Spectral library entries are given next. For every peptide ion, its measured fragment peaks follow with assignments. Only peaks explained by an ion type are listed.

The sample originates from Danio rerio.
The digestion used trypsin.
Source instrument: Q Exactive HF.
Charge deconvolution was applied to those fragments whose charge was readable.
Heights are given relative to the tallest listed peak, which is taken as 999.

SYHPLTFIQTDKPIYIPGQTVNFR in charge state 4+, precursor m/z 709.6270
201.125 -> I=32 "int(TV)"
211.144 -> I=50 "int(PL)"
215.140 -> I=17 "int(LT)"
283.141 -> I=56 "int(PGQ)"
370.153 -> I=48 "b3-H2O"
374.208 -> I=81 "int(PIY)"
388.162 -> I=155 "b3"
436.231 -> I=60 "y3"
502.305 -> I=22 "int(KPIY)"
535.302 -> I=77 "y4"
636.349 -> I=176 "y5"
681.335 -> I=24 "b6-H2O"
699.350 -> I=26 "b6"
746.392 -> I=20 "y6-H2O"
747.380 -> I=21 "y6-NH3"
764.404 -> I=84 "y6"
803.422 -> I=27 "y7-H2O"
804.402 -> I=43 "y7-NH3"
821.430 -> I=329 "y7"
828.414 -> I=76 "b7-H2O"
846.426 -> I=108 "b7"
900.465 -> I=113 "y8-H2O"
918.481 -> I=999 "y8"
941.498 -> I=21 "b8-H2O"
959.503 -> I=158 "b8"
1069.542 -> I=31 "b9-H2O"
1087.561 -> I=58 "b9"
1171.593 -> I=19 "b10-NH3"
1188.593 -> I=25 "b10"
1303.647 -> I=50 "b11"
1431.729 -> I=32 "b12"
1776.937 -> I=39 "a15"
1804.937 -> I=124 "b15"
Reliability: 99%

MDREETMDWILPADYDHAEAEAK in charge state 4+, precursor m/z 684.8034
201.124 -> I=72 "y2-NH3"
218.150 -> I=117 "y2"
618.308 -> I=71 "y6"
755.368 -> I=82 "y7"
762.299 -> I=61 "b6"
870.406 -> I=38 "y8"
1008.372 -> I=502 "b8"
1033.462 -> I=39 "y9"
1148.480 -> I=112 "y10"
1194.453 -> I=432 "b9"
1219.530 -> I=169 "y11"
1307.539 -> I=78 "b10"
1316.576 -> I=999 "y12"
1429.663 -> I=220 "y13"
Reliability: 99%

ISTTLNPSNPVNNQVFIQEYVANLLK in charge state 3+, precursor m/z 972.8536
201.124 -> I=63 "b2"
228.135 -> I=94 "int(LN)"
242.150 -> I=66 "int(IQ)"
244.166 -> I=62 "y4(2+)"
260.197 -> I=73 "y2"
284.161 -> I=42 "b3-H2O"
299.137 -> I=65 "int(NPS)"
329.185 -> I=40 "int(TLN)"
357.150 -> I=60 "int(NNQ)"
385.210 -> I=170 "b4-H2O"
403.221 -> I=76 "b4"
487.325 -> I=105 "y4"
516.303 -> I=46 "b5"
530.295 -> I=83 "y9-H2O(2+)"
553.273 -> I=151 "int(PVNNQ)"
558.362 -> I=244 "y5"
612.339 -> I=95 "b6-H2O"
613.321 -> I=116 "b6-NH3"
630.345 -> I=194 "b6"
652.345 -> I=90 "int(PVNNQV)"
657.435 -> I=104 "y6"
820.496 -> I=167 "y7"
910.455 -> I=52 "b9-H2O"
911.435 -> I=78 "b9-NH3"
928.476 -> I=164 "b9"
949.542 -> I=239 "y8"
1060.575 -> I=161 "y9-NH3"
1077.591 -> I=582 "y9"
1144.102 -> I=69 "y20(2+)"
1190.690 -> I=470 "y10"
1337.754 -> I=999 "y11"
1436.806 -> I=205 "y12"
Reliability: 99%